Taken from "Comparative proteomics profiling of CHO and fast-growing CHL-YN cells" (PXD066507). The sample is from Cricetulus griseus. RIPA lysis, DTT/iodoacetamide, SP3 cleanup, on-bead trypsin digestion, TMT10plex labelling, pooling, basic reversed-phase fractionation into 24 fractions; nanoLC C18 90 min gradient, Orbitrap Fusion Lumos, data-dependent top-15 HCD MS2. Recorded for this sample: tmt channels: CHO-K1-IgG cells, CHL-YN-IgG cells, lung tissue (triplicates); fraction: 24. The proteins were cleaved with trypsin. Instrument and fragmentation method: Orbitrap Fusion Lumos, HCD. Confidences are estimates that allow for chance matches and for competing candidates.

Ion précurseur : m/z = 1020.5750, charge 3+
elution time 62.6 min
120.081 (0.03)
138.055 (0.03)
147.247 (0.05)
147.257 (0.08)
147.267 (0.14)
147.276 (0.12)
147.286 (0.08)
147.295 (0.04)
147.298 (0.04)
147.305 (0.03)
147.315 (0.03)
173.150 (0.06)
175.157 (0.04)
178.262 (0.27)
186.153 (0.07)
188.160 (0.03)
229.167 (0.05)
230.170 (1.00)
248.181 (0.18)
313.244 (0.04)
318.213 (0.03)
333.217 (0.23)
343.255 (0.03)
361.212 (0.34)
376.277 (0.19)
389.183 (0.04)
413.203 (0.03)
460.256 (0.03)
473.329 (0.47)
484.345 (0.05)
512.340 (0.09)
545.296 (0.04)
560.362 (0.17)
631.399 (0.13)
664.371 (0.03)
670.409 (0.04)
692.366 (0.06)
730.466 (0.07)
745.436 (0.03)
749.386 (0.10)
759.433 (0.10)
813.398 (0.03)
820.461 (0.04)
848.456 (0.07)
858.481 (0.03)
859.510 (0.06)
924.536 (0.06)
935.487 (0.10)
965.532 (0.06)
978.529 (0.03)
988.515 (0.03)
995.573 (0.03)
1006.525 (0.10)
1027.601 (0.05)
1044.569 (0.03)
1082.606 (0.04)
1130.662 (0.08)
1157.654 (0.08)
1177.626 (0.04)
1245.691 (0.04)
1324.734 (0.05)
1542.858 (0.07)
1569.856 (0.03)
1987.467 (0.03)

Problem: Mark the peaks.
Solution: y1+ +K(+229.16) 376.277 | y2+ +P 473.329 | y3+ +S 560.362 | y4+ +A 631.399 | y5+ +V 730.466 | y6+ +E 859.510 | y9+ +ASL 1130.662 | y10+ +D 1245.691 | y13+ +PTV 1542.858 | y16++ +PGK(+229.16) 1027.601 | b1+ +(+229.16)-M 361.212 | b3+ +PS 545.296 | b4+ +F 692.366 | b5+ +G 749.386 | b6+ +V 848.456 | b7+ +S 935.487 | b8+ +A 1006.525 | b11++ +PGK(+229.16) 759.433 | b13++ +PT 858.481 | b15++ +VD 965.532 | b17++ +AS 1044.569 | y11-NH3++ 664.371 | b8-H2O+ 988.515 | a1+ 333.217 | a6+ 820.461 | a8+ 978.529 | internal PSFG 389.183 | internal PTVD 413.203 | internal PGK(+229.16) 512.340 | imm(F) 120.081 | intact tag 230.170

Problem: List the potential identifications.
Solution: (+229.16)-MPSFGVSAPGK(+229.16)PTVDASLEVASPK(+229.16), 0.99

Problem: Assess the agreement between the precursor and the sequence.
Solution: With a calculated m/z of 1020.5733, the error comes to +1.6 ppm.